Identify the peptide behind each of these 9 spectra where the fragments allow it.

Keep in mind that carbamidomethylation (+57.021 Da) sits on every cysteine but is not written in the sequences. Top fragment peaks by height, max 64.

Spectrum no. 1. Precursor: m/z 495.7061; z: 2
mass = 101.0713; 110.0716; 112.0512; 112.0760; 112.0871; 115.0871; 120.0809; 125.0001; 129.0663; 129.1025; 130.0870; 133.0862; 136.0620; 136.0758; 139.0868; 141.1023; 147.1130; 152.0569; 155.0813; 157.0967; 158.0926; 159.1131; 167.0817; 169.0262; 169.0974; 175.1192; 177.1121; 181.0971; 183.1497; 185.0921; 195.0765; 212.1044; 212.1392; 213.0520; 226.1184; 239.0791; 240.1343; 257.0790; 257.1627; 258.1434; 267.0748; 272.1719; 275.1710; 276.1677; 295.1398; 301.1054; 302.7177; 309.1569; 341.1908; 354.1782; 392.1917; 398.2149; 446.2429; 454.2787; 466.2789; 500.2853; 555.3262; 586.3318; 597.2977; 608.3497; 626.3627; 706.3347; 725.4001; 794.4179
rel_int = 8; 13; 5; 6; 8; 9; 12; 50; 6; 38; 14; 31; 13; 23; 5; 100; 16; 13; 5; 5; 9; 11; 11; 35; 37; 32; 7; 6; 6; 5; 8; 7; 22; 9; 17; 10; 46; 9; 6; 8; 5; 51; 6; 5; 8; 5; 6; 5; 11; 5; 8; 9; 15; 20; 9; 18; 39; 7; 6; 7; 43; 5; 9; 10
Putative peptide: S(+79.97)VATLS(+79.97)PR
Est. probability: 0.99
Explained intensity: 32%; Bond coverage: 3 of 7
Assigned peaks: {"112.0871": "imm. R-NH3", "158.0926": "y1-NH3", "169.0974": "b2-H3PO4", "175.1192": "y1", "239.0791": "a2", "240.1343": "b3-H3PO4", "267.0748": "b2", "272.1719": "y2", "341.1908": "b4-H3PO4", "454.2787": "b5-H3PO4", "555.3262": "y5-H3PO4", "626.3627": "y6-H3PO4", "706.3347": "y6-H2O"}

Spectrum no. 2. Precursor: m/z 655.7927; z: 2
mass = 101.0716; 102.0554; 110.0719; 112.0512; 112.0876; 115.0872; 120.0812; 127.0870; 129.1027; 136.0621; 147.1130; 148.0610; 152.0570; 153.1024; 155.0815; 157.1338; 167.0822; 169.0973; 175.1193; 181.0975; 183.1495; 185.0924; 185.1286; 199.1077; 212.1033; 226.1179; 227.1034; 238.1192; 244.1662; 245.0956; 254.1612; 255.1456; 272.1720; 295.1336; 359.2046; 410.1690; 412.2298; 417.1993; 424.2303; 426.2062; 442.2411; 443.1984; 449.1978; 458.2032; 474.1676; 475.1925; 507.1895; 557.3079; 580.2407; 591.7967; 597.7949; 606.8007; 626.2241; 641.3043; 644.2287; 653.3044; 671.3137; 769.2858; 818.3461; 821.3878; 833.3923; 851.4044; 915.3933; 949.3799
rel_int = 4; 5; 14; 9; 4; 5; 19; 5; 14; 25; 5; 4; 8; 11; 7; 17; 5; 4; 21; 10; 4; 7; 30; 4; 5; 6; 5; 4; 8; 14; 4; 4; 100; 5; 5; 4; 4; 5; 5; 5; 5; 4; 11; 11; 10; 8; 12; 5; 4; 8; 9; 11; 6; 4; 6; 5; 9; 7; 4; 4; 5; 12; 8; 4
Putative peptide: LAIPM(+15.99)GGDST(+79.97)PR
Est. probability: 0.80
Other contenders: LAIPM(+15.99)GGDS(+79.97)TPR [0.20]
The site of the modification is ambiguous.
Assigned peaks under the best match: {"112.0876": "imm. R-NH3", "157.1338": "a2", "175.1193": "y1", "185.1286": "b2", "245.0956": "PM(+15.99) internal", "254.1612": "y2-H2O", "255.1456": "y2-NH3", "272.1720": "y2", "442.2411": "y4-H3PO4", "458.2032": "y9-H3PO4²⁺", "474.1676": "PM(+15.99)GGD internal", "475.1925": "y9-CH4SO²⁺", "507.1895": "y9²⁺", "606.8007": "prec-H3PO4²⁺", "671.3137": "y7-H3PO4", "769.2858": "y7", "818.3461": "y8-H3PO4", "915.3933": "y9-H3PO4", "949.3799": "y9-CH4SO"}

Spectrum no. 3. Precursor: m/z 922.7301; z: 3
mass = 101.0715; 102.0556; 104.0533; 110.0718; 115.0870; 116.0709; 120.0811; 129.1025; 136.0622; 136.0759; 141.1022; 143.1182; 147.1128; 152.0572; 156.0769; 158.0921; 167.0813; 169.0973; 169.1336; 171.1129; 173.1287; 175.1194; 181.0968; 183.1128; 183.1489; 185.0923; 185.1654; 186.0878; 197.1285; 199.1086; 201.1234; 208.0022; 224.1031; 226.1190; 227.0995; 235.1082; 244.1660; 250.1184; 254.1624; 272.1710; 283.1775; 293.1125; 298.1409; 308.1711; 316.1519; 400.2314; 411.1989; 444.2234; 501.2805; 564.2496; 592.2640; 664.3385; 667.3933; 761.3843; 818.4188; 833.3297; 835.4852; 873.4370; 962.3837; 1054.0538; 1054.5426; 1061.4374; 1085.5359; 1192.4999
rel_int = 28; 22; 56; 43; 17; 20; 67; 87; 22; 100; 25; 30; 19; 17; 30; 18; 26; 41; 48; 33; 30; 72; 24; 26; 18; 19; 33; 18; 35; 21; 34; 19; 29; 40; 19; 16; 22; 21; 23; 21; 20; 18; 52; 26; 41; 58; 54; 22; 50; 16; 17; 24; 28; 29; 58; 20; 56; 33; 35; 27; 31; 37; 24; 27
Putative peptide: RPEGYDDEVMVYEPTS(+79.97)PGYTPQR
Est. probability: 0.95
Explained intensity: 30%; Bond coverage: 9 of 22
Assigned peaks: {"101.0715": "imm. Q", "102.0556": "imm. E", "104.0533": "imm. M", "136.0759": "imm. Y", "158.0921": "y1-NH3", "175.1194": "y1", "254.1624": "b2", "400.2314": "y3", "444.2234": "y8-H3PO4²⁺", "501.2805": "y4", "592.2640": "y10²⁺", "664.3385": "y5", "818.4188": "y7", "962.3837": "b8", "1085.5359": "y10-H3PO4", "1192.4999": "b10"}

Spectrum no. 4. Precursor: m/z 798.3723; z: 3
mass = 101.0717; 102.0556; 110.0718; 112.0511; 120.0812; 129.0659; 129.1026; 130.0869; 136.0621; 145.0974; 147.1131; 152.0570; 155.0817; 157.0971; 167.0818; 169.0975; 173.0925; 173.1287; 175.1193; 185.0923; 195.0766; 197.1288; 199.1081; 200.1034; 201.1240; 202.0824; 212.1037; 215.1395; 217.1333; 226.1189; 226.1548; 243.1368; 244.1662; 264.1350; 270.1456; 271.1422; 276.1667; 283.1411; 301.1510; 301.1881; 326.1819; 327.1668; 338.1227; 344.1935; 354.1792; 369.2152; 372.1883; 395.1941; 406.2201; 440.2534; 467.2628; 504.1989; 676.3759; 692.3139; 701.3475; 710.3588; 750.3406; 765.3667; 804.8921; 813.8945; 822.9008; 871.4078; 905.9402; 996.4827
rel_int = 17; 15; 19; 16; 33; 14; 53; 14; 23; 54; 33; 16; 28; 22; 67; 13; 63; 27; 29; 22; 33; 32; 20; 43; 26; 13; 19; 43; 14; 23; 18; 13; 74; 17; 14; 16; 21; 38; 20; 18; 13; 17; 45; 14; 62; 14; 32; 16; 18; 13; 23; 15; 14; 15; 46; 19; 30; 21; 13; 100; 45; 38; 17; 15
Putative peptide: unidentified

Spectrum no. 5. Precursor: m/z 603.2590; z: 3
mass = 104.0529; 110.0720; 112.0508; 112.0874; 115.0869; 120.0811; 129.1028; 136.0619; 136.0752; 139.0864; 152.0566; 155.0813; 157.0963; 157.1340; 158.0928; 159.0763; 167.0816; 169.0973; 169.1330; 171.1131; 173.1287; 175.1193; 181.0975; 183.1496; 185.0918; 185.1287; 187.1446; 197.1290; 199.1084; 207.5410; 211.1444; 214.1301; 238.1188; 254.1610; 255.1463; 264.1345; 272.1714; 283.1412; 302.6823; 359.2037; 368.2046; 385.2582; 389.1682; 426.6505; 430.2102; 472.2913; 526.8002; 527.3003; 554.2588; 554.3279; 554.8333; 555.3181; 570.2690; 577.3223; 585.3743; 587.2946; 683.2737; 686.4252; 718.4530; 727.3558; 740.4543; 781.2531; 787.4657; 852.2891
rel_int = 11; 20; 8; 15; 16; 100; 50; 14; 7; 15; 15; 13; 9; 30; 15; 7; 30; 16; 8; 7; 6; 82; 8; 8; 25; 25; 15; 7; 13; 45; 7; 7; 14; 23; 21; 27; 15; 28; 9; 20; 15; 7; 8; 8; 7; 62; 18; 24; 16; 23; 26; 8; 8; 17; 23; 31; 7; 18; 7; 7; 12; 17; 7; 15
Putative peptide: RGS(+79.97)TDS(+79.97)DAATTIISPR
Est. probability: 0.60
Other contenders: RGS(+79.97)T(+79.97)DSDAATTIISPR [0.20]; RGST(+79.97)DS(+79.97)DAATTIISPR [0.20]
The site of the modification is ambiguous.
Assigned peaks under the best match: {"112.0874": "imm. R-NH3", "158.0928": "y1-NH3", "175.1193": "y1", "214.1301": "b2", "254.1610": "y2-H2O", "255.1463": "y2-NH3", "272.1714": "y2", "359.2037": "y3", "426.6505": "b8-H3PO4²⁺", "472.2913": "y4", "585.3743": "y5", "686.4252": "y6", "781.2531": "b7-H3PO4", "787.4657": "y7", "852.2891": "b8-H3PO4"}

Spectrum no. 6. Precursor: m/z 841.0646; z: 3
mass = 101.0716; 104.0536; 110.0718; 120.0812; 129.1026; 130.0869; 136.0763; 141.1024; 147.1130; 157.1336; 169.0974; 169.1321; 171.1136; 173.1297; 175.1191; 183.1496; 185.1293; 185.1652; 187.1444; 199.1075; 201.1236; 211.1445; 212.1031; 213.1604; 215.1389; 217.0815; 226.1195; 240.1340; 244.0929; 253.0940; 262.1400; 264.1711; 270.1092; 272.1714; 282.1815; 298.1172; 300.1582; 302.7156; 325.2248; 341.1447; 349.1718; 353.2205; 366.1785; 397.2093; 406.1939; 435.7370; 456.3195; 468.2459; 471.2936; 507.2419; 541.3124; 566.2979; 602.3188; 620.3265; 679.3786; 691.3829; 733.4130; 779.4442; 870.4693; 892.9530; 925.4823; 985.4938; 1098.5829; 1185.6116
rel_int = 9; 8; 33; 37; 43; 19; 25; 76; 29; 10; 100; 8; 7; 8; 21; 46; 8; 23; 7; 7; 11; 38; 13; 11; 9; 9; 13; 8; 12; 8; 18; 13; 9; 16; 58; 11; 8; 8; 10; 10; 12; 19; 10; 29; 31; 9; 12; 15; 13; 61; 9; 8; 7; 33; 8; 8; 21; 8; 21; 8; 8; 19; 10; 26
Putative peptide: APLADTASNGGST(+79.97)LSLDHLITGSDK
Est. probability: 0.40
Other contenders: APLADTASNGGS(+79.97)TLSLDHLITGSDK [0.25]; APLADTAS(+79.97)NGGSTLSLDHLITGSDK [0.20]; APLADT(+79.97)ASNGGSTLSLDHLITGSDK [0.10]
The site of the modification is ambiguous.
Assigned peaks under the best match: {"110.0718": "imm. H", "129.1026": "y1-H2O", "130.0869": "y1-NH3", "141.1024": "a2", "147.1130": "y1", "157.1336": "LA-CO internal", "169.0974": "b2", "173.1297": "LS-CO internal", "183.1496": "PL-CO internal", "185.1293": "LA internal", "187.1444": "IT-CO internal", "201.1236": "LS internal", "211.1445": "PL internal", "215.1389": "IT internal", "217.0815": "DT internal", "253.0940": "DH internal", "262.1400": "y2", "264.1711": "b3-H2O", "282.1815": "b3", "300.1582": "LAD internal", "325.2248": "a4", "349.1718": "y3", "353.2205": "b4", "366.1785": "LDH internal", "397.2093": "PLAD internal", "406.1939": "y4", "435.7370": "y8²⁺", "468.2459": "b5", "507.2419": "y5", "602.3188": "y6-H2O", "620.3265": "y6", "733.4130": "y7", "870.4693": "y8", "985.4938": "y9", "1098.5829": "y10", "1185.6116": "y11"}

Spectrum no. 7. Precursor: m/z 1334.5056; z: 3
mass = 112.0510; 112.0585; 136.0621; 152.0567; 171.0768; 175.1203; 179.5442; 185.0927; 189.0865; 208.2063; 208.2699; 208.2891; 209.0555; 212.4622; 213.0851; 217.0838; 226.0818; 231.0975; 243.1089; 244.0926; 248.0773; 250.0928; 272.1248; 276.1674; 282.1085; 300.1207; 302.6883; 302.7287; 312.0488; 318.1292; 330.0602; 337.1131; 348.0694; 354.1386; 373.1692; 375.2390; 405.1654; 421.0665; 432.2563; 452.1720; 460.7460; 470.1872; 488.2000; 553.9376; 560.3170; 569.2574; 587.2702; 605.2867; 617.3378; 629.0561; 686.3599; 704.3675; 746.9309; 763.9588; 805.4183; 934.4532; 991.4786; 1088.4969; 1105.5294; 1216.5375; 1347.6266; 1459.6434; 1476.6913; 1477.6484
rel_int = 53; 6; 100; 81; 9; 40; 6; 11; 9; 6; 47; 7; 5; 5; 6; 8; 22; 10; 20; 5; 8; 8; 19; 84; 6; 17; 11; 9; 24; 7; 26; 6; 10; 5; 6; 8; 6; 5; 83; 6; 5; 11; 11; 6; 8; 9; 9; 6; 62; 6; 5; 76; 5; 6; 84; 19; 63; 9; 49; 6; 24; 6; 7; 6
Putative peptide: unknown

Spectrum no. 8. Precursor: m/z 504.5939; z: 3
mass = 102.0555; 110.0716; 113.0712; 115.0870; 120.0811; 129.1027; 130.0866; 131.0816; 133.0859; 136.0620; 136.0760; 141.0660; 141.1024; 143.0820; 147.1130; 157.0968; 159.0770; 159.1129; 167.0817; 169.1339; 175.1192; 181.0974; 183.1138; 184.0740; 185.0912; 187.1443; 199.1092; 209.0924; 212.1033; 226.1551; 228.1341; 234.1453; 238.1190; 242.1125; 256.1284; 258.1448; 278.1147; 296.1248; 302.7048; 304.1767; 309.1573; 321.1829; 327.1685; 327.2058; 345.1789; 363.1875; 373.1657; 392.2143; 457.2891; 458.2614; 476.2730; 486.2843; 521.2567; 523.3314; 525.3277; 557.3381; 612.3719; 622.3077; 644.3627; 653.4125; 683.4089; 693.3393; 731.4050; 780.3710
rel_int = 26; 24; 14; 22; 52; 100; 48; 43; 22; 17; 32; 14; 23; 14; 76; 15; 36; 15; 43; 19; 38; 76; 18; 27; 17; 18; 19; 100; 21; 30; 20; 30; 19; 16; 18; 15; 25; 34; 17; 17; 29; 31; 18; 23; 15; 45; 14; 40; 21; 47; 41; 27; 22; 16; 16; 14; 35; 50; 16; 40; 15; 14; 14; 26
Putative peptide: KPTITAASS(+79.97)VISEK
Est. probability: 0.75
Other contenders: KPTITAAS(+79.97)SVISEK [0.20]
The site of the modification is ambiguous.
Assigned peaks under the best match: {"102.0555": "imm. E", "129.1027": "y1-H2O", "130.0866": "y1-NH3", "147.1130": "y1", "226.1551": "b2", "258.1448": "y2-H2O", "327.2058": "b3", "345.1789": "y3-H2O", "363.1875": "y3", "458.2614": "y4-H2O", "476.2730": "y4", "612.3719": "b6", "644.3627": "y6-H3PO4", "683.4089": "b7"}

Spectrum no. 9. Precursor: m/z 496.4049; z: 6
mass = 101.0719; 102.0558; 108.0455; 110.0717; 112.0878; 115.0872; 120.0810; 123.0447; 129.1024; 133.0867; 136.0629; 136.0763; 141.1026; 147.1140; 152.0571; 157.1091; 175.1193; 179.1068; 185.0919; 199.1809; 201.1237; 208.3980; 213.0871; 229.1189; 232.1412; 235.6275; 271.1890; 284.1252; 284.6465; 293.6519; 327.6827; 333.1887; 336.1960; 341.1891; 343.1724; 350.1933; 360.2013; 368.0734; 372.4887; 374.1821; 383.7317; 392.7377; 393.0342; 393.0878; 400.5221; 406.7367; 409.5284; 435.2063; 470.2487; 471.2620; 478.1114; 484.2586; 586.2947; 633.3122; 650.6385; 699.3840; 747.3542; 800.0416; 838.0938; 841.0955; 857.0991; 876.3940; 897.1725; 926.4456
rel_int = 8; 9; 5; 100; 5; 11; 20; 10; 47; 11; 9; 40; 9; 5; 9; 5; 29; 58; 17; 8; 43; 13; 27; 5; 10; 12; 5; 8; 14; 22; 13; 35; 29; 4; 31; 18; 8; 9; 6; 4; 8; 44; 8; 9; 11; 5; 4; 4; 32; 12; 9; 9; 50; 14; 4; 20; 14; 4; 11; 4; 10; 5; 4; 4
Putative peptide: RADKDIIPDAAIRHS(+79.97)QETENYHTGR
Est. probability: 0.65
Other contenders: RADKDIIPDAAIRHSQET(+79.97)ENYHTGR [0.30]
The site of the modification is ambiguous.
Assigned peaks under the best match: {"101.0719": "imm. Q", "102.0558": "imm. E", "110.0717": "imm. H", "112.0878": "imm. R-NH3", "136.0763": "imm. Y", "157.1091": "y1-H2O", "175.1193": "y1", "185.0919": "PD-CO internal", "201.1237": "DI-CO internal", "213.0871": "PD internal", "229.1189": "DI internal", "232.1412": "y2", "235.6275": "y4²⁺", "284.1252": "PDA internal", "284.6465": "b5-H2O²⁺", "293.6519": "b5²⁺", "333.1887": "y3", "341.1891": "b6-H2O²⁺", "343.1724": "b3", "350.1933": "b6²⁺", "374.1821": "y6²⁺", "406.7367": "b7²⁺", "470.2487": "y4", "471.2620": "b4", "586.2947": "b5", "633.3122": "y5", "699.3840": "b6", "747.3542": "y6", "876.3940": "y7", "926.4456": "y16-H3PO4²⁺"}

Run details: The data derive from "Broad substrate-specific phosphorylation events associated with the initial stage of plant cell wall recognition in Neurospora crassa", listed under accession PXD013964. Taxonomy: Neurospora crassa. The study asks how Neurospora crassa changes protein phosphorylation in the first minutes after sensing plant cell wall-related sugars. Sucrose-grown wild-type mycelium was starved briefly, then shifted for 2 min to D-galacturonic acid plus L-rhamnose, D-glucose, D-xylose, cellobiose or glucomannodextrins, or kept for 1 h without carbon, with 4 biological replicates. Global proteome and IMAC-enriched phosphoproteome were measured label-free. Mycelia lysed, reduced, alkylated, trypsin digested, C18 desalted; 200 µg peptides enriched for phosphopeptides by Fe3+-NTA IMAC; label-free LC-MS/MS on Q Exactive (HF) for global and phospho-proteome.